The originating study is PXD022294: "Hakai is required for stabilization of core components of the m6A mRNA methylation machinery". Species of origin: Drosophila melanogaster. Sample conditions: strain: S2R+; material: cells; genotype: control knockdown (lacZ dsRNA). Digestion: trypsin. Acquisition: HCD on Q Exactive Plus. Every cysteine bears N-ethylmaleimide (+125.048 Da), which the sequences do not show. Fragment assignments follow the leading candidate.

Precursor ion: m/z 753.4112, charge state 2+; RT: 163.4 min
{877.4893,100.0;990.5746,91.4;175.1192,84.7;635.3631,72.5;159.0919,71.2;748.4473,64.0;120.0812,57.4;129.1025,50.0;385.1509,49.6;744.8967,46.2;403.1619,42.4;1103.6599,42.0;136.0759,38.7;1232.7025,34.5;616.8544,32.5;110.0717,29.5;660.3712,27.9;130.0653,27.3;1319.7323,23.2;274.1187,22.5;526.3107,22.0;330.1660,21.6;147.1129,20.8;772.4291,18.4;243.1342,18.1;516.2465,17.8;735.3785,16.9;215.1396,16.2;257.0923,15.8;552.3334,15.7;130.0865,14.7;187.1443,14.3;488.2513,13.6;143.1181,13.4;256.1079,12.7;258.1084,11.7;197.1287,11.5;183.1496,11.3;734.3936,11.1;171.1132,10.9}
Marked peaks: y1 = 175.1192; y5 = 635.3631; y6 = 748.4473; y7 = 877.4893; y8 = 990.5746; y9 = 1103.6599; y9^2 = 552.3334; y10 = 1232.7025; y10^2 = 616.8544; y11 = 1319.7323; y11^2 = 660.3712; b2 = 274.1187; b3 = 403.1619; b4 = 516.2465; b2-H2O = 256.1079; b3-H2O = 385.1509; a4 = 488.2513; parent-NH3^2 = 744.8967; LG-CO internal = 143.1181; LG internal = 171.1132; EL-CO internal = 215.1396; EL internal = 243.1342; SEL internal = 330.1660; Imm-F = 120.0812; Imm-W = 159.0919
Likeliest peptide: WSELLELGQFKR - 99%
Chemical formula: C70H108N18O19; Theoretical neutral mass: 1504.8038 Da; Explained intensity: 76%; Bond coverage: 8 of 11; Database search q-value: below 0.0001; Species: Drosophila melanogaster; Measured neutral mass: 1504.808 Da